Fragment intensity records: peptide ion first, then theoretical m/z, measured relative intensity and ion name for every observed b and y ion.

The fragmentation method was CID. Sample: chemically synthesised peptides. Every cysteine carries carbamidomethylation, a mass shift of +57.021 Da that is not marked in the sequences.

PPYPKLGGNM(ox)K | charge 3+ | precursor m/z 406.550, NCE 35
{147.11, 1} = y1
{195.11, 2} = b2
{233.11, 7} = y4++
{261.62, 7} = y5++
{292.17, 6} = b5++
{294.15, 1} = y2
{318.16, 23} = y6++
{348.71, 17} = b6++
{358.18, 8} = b3
{377.22, 4} = b7++
{382.21, 1} = y7++
{430.74, 14} = y8++
{455.23, 6} = b4
{462.75, 2} = b9++
{465.21, 8} = y4
{512.27, 13} = y9++
{522.23, 33} = y5
{536.27, 2} = b10++
{560.79, 100} = y10++
{583.32, 28} = b5
{635.32, 8} = y6
{860.47, 9} = y8

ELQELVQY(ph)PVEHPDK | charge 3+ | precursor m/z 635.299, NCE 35
{243.13, 2} = b2
{262.14, 1} = y2
{359.19, 5} = y3
{371.19, 5} = b3
{411.21, 14} = y7++
{496.25, 4} = y4
{500.24, 2} = b4
{532.73, 49} = y8++
{596.76, 100} = y9++
{613.32, 14} = b5
{625.29, 7} = y5
{646.29, 60} = y10++
{702.83, 66} = y11++
{712.39, 3} = b6
{724.36, 1} = y6
{767.35, 68} = y12++
{773.35, 2} = b12++
{821.42, 13} = y7
{831.38, 16} = y13++
{840.45, 2} = b7
{879.39, 2} = b14++
{887.92, 1} = y14++
{1064.44, 5} = y8
{1083.48, 1} = b8

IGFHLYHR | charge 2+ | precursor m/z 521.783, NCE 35
{175.12, 15} = y1
{294.67, 3} = y4++
{312.18, 17} = y2
{318.18, 1} = b3
{363.20, 71} = y5++
{434.73, 1} = b7++
{436.73, 58} = y6++
{455.24, 28} = b4
{465.24, 100} = y7++
{475.24, 76} = y3
{568.32, 31} = b5
{588.33, 89} = y4
{725.38, 37} = y5
{731.39, 15} = b6
{868.45, 23} = b7
{872.45, 5} = y6
{929.47, 6} = y7

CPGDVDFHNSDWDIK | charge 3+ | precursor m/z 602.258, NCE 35
{258.09, 2} = b2
{260.20, 23} = y2
{315.11, 2} = b3
{375.22, 2} = y3
{430.14, 6} = b4
{464.68, 6} = b8++
{507.74, 4} = y8++
{521.71, 6} = b9++
{529.21, 3} = b5
{561.30, 11} = y4
{565.22, 3} = b10++
{581.27, 100} = y9++
{622.74, 11} = b11++
{638.78, 14} = y10++
{644.23, 33} = b6
{676.33, 3} = y5
{688.32, 10} = y11++
{715.78, 3} = b12++
{745.83, 8} = y12++
{763.36, 7} = y6
{773.29, 90} = b13++
{774.34, 25} = y13++
{791.30, 3} = b7
{822.87, 11} = y14++
{829.83, 4} = b14++
{877.41, 11} = y7
{928.36, 2} = b8

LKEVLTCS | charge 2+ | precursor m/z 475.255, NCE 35
{242.19, 14} = b2
{266.08, 52} = y2
{342.72, 1} = b6++
{367.13, 98} = y3
{371.23, 10} = b3
{418.71, 1} = y7++
{422.73, 34} = b7++
{470.30, 26} = b4
{480.21, 2} = y4
{579.28, 6} = y5
{583.38, 100} = b5
{684.43, 39} = b6
{708.32, 27} = y6
{836.42, 3} = y7
{844.46, 12} = b7

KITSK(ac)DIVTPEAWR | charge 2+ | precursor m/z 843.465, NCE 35
{343.23, 3} = b3
{361.20, 6} = y2
{414.74, 1} = b7++
{429.73, 5} = y7++
{430.27, 3} = b4
{432.24, 16} = y3
{464.28, 2} = b8++
{486.27, 2} = y8++
{514.80, 2} = b9++
{543.78, 2} = y9++
{561.28, 4} = y4
{563.33, 2} = b10++
{600.37, 12} = b5
{628.84, 2} = y10++
{658.33, 98} = y5
{663.37, 2} = b12++
{672.35, 3} = y11++
{715.40, 38} = b6
{722.88, 8} = y12++
{756.41, 2} = b13++
{759.38, 100} = y6
{779.42, 11} = y13++
{828.48, 27} = b7
{858.45, 65} = y7
{927.55, 48} = b8
{971.53, 45} = y8
{1028.60, 46} = b9
{1086.56, 55} = y9
{1125.65, 1} = b10
{1254.69, 9} = b11
{1256.66, 16} = y10
{1325.73, 7} = b12
{1343.70, 18} = y11
{1444.74, 34} = y12
{1511.81, 7} = b13
{1557.83, 7} = y13

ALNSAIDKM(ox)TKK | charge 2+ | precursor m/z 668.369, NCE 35
{299.17, 9} = b3
{386.20, 5} = b4
{440.25, 14} = y7++
{457.24, 23} = b5
{519.29, 9} = y9++
{523.29, 14} = y4
{570.32, 9} = b6
{576.31, 68} = y10++
{595.32, 14} = b11++
{632.85, 18} = y11++
{651.39, 100} = y5
{685.35, 14} = b7
{766.41, 27} = y6
{879.50, 36} = y7
{950.53, 18} = y8
{960.48, 14} = b9
{1037.57, 14} = y9
{1061.53, 14} = b10
{1151.61, 9} = y10
{1189.62, 18} = b11

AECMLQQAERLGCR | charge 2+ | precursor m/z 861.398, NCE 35
{361.12, 11} = b3
{392.17, 6} = y3
{492.16, 4} = b4
{495.25, 2} = y8++
{505.26, 20} = y4
{559.28, 3} = y9++
{605.24, 6} = b5
{609.27, 2} = b10++
{615.82, 4} = y10++
{661.36, 17} = y5
{681.34, 9} = y11++
{694.33, 1} = b12++
{733.30, 5} = b6
{761.36, 100} = y12++
{774.34, 3} = b13++
{790.40, 2} = y6
{825.88, 5} = y13++
{932.40, 5} = b8
{989.49, 2} = y8
{1061.44, 5} = b9
{1117.55, 2} = y9
{1217.54, 15} = b10
{1330.62, 9} = b11
{1387.65, 6} = b12
{1547.68, 10} = b13

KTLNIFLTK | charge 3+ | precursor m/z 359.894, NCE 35
{147.11, 23} = y1
{181.13, 6} = y3++
{229.14, 5} = b4++
{230.15, 6} = b2
{248.16, 26} = y2
{254.66, 58} = y4++
{285.68, 18} = b5++
{311.20, 10} = y5++
{343.23, 17} = b3
{361.24, 4} = y3
{368.22, 4} = y6++
{415.76, 15} = b7++
{424.77, 1} = y7++
{457.28, 62} = b4
{466.28, 4} = b8++
{475.29, 3} = y8++
{508.31, 92} = y4
{570.36, 100} = b5
{621.40, 5} = y5
{717.43, 4} = b6

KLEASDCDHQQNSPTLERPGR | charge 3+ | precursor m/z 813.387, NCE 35
{242.19, 1} = b2
{243.15, 1} = y4++
{329.19, 5} = y3
{371.23, 3} = b3
{442.27, 2} = b4
{463.26, 2} = y8++
{485.29, 4} = y4
{506.78, 5} = y9++
{529.30, 1} = b5
{563.80, 3} = y10++
{614.34, 2} = y5
{627.83, 4} = y11++
{644.33, 9} = b6
{656.78, 3} = b11++
{691.86, 6} = y12++
{713.80, 3} = b12++
{727.42, 18} = y6
{757.32, 4} = b13++
{760.39, 100} = y13++
{804.36, 18} = b7
{805.85, 8} = b14++
{817.90, 1} = y14++
{828.47, 1} = y7
{897.92, 38} = y15++
{919.38, 24} = b8
{925.52, 2} = y8
{955.43, 11} = y16++
{977.43, 5} = b17++
{998.95, 25} = y17++
{1012.55, 2} = y9
{1034.47, 38} = y18++
{1055.48, 5} = b18++
{1056.44, 3} = b9
{1098.99, 66} = y19++
{1126.60, 2} = y10
{1132.52, 2} = b20++
{1155.53, 41} = y20++
{1184.50, 2} = b10

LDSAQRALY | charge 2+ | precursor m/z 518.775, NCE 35
{182.08, 39} = y1
{229.12, 16} = b2
{295.17, 15} = y2
{316.15, 4} = b3
{366.20, 2} = y3
{371.70, 18} = b7++
{387.19, 5} = b4
{404.72, 11} = y7++
{428.24, 100} = b8++
{462.23, 11} = y8++
{650.36, 15} = y5
{671.35, 11} = b6
{721.40, 5} = y6
{742.38, 34} = b7
{808.43, 31} = y7
{855.47, 93} = b8
{923.46, 4} = y8

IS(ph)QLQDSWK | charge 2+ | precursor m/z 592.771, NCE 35
{281.09, 6} = b2
{333.19, 6} = y2
{409.15, 3} = b3
{420.22, 32} = y3
{452.73, 4} = y7++
{522.23, 6} = b4
{535.25, 100} = y4
{536.23, 16} = y8++
{650.29, 5} = b5
{663.31, 21} = y5
{765.32, 10} = b6
{776.39, 17} = y6
{852.35, 2} = b7
{904.45, 10} = y7
{1038.43, 3} = b8
{1071.45, 4} = y8